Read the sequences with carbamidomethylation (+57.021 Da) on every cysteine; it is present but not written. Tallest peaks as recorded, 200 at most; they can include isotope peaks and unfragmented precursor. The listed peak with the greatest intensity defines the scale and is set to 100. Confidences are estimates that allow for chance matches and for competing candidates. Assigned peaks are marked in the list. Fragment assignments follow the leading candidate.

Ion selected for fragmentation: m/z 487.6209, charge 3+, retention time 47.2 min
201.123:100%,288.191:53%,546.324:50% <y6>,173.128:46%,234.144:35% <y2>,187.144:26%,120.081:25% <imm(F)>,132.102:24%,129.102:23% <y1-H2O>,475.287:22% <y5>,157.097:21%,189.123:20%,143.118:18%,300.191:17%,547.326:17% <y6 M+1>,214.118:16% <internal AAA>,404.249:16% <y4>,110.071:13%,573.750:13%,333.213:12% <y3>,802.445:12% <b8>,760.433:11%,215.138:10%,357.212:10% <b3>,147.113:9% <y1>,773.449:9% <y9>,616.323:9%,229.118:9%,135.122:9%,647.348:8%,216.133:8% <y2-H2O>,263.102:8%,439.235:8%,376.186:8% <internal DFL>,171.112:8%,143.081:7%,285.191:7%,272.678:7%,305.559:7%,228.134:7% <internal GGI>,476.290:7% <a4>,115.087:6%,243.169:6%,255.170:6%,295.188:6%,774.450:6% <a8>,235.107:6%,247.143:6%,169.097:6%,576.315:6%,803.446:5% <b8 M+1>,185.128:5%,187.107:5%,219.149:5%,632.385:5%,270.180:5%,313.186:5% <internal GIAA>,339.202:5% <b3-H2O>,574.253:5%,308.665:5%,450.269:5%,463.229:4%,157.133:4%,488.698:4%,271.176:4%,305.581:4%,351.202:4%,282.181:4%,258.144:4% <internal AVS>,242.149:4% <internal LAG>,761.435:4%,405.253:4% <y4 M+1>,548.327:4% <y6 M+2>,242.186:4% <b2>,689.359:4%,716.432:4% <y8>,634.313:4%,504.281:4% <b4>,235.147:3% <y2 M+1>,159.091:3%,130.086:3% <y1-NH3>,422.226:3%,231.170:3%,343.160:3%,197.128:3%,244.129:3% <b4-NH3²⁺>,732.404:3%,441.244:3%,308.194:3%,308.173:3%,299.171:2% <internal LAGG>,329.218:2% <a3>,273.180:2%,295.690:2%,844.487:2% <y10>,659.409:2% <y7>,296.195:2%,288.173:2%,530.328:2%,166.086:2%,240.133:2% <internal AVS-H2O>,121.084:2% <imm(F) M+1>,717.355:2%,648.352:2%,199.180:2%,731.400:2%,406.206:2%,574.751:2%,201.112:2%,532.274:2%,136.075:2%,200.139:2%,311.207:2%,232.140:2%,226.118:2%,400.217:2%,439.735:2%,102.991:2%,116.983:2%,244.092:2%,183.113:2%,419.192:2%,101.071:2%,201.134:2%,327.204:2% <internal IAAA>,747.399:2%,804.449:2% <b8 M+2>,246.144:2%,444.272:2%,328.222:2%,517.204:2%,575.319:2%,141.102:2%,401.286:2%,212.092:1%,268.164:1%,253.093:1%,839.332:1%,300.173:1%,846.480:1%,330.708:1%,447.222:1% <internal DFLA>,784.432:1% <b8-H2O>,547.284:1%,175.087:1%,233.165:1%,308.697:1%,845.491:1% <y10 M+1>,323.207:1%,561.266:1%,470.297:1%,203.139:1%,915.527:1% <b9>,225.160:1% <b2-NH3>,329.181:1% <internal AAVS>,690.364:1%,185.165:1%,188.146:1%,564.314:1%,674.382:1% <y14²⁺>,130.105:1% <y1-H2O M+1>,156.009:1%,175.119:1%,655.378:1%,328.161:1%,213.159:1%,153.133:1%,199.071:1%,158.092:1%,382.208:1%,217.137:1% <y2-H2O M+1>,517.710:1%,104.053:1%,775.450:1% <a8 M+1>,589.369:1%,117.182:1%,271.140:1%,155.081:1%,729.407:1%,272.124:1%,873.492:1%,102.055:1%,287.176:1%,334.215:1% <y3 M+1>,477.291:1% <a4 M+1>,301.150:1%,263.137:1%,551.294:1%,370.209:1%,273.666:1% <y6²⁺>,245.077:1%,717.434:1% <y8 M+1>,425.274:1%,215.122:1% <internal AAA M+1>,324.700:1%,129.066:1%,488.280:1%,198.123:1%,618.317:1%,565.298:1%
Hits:
- LKDFLAGGIAAAVSK | 0.99
Formula: C67H113N17O19 | Calculated monoisotopic mass: 1459.8399 Da | Mass error: +0.7 ppm | Intensity explained: 34% | Protein match: ADP/ATP translocase 1 (Slc25a4, P48962) | Protein positions: 9-23 | Organism: Mus musculus | Cleavage: one end was not made by the enzyme

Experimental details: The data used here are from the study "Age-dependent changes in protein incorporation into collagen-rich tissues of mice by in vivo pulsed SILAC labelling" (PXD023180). Source organism: Mus musculus. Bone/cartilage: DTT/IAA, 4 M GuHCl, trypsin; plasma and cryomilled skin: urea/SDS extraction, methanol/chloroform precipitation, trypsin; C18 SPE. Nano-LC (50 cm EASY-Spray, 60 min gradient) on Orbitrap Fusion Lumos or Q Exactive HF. Experimental condition: treatment: pulsed SILAC heavy lysine diet. Proteins were cut into peptides with trypsin. Fragmentation method: HCD.